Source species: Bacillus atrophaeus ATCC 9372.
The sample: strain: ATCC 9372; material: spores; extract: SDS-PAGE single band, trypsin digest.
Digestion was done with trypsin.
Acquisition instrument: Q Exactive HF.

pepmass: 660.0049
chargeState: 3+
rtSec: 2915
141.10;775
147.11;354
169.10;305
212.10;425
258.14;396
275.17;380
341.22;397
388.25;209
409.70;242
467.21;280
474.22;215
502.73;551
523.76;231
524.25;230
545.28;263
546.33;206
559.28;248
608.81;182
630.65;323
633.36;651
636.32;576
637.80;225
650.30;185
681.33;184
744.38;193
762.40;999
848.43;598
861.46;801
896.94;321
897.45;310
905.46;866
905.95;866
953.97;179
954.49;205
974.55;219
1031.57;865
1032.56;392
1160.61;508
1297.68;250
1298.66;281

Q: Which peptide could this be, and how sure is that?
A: APNGQNVHEGLVESGTLQK (very high, 99%)

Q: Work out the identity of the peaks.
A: 762.40 = y7, 905.46 = y17++, 1031.57 = y10, 861.46 = y8, 141.10 = a2, 633.36 = y6, 848.43 = y16++, 636.32 = y18+++, 502.73 = b10++, 1160.61 = y11, 212.10 = int. PN, 258.14 = y2-NH3, 275.17 = y2, 147.11 = y1, 896.94 = y17-NH3++, 169.10 = b2, 1297.68 = y12, 559.28 = b11++, 409.70 = b8++, 974.55 = y9, 474.22 = b9++, 388.25 = y3, 546.33 = y5, 744.38 = y7-H2O, 681.33 = b7, 608.81 = b12++